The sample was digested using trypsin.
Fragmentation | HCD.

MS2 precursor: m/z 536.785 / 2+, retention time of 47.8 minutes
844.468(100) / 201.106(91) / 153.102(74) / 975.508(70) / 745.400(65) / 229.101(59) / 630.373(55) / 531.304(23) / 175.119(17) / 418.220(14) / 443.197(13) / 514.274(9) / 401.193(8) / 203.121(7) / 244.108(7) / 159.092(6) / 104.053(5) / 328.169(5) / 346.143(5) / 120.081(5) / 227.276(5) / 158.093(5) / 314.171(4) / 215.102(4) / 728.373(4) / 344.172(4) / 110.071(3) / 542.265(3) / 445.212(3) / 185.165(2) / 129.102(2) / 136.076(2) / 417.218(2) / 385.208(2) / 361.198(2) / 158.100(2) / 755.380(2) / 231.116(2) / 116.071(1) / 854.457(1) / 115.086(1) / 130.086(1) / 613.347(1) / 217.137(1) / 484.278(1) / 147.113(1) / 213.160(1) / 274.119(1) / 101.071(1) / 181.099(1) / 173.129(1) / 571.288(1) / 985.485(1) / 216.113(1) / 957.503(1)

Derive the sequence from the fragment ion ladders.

From precursor m/z 536.785 and charge 2+, the neutral mass comes to 1071.555 Da.

The y-ion series, read from the C-terminus, with a start of 19.018 (water plus a proton):
y1 175.119: +156.101 = R
y2 361.198: +186.079 = W
y3 418.220: +57.022 = G
y4 531.304: +113.084 = L/I
y5 630.373: +99.069 = V
y6 745.400: +115.027 = D
y7 844.468: +99.068 = V
y8 975.508: +131.040 = M
Whole peptide (MH+) minus the last y ion: 97.05 = P

b ladder as read from the N-terminus, with a proton (1.007) as the base:
b2 229.101: +228.094 = a gap consistent with D + L/I, or E + V, or M + P, or N + N
b3 328.169: +99.068 = V
b4 443.197: +115.028 = D
b5 542.265: +99.068 = V

We match the spectrum to PMVDVIGWR, calculated mass 1071.554 Da. Note that the steps do not separate L from I.

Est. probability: 99%
Peak labels: {"104.05": "imm M", "158.09": "y1-NH3+", "159.09": "imm W", "175.12": "y1+", "185.17": "int VI-CO", "201.11": "a2+", "203.12": "int MV-CO", "213.16": "int VI", "215.10": "int VD", "216.11": "int GW-CO", "229.10": "b2+", "231.12": "int MV", "244.11": "int GW", "314.17": "int VDV", "328.17": "b3+", "344.17": "y2-NH3+", "346.14": "int MVD", "361.20": "y2+", "385.21": "int DVIG", "401.19": "y3-NH3+", "418.22": "y3+", "443.20": "b4+", "445.21": "int MVDV", "514.27": "y4-NH3+", "531.30": "y4+", "542.27": "b5+", "613.35": "y5-NH3+", "630.37": "y5+", "728.37": "y6-NH3+", "745.40": "y6+", "844.47": "y7+", "957.50": "y8-H2O+", "975.51": "y8+"}